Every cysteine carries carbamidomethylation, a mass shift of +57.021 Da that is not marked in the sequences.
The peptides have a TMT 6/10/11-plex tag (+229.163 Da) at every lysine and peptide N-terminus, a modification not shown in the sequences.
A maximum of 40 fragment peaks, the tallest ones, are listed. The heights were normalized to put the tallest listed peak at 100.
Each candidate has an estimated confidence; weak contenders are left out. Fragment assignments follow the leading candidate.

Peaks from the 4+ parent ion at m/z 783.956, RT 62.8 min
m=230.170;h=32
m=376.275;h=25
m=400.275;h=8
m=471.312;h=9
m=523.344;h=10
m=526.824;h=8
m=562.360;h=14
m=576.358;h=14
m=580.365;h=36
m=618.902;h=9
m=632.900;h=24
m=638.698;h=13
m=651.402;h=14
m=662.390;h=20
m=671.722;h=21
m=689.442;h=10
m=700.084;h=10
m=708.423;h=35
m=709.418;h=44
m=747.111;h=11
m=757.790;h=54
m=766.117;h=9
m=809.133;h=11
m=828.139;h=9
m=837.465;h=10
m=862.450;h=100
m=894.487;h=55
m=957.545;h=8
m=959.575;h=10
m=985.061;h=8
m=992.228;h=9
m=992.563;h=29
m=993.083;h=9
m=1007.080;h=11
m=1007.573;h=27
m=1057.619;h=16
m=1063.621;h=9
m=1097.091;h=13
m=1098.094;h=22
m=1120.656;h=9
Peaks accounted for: 376.275 [y1], 523.344 [y2], 580.365 [y3], 651.402 [y4], 708.423 [y5], 837.465 [y6], 894.487 [y7], 1007.573 [y8], 1120.656 [y9], 757.790 [y17³⁺], 400.275 [b2], 471.312 [b3], 862.450 [b6], 957.545 [b13²⁺], 638.698 [b13³⁺], 1007.080 [b14²⁺], 671.722 [b14³⁺], 1063.621 [b15²⁺], 709.418 [b15³⁺], 747.111 [b16³⁺], 766.117 [b17³⁺], 809.133 [b18³⁺], 828.139 [b19³⁺], 230.170 [whole tag]
Candidate peptides: {"GIAFEDVRVPKENVLIGEGAGFK": 0.99}
Explained intensity: 72% | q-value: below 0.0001 | Protein: Medium-chain specific acyl-CoA dehydrogenase, mitochondrial (Acadm, P45952) | Taxon: Mus musculus | Observed mass: 3131.795 Da | Residues the ladder does not order: G1-I2, F4-D6, V7-N13

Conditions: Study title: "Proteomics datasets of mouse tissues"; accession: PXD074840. Organism of origin: Mus musculus. The sample: strain: C57BL/6N; sex: male and female mixed in TMT set. The digesting enzyme was trypsin. The fragmentation method was HCD, and the measurements were made on Orbitrap Exploris 240.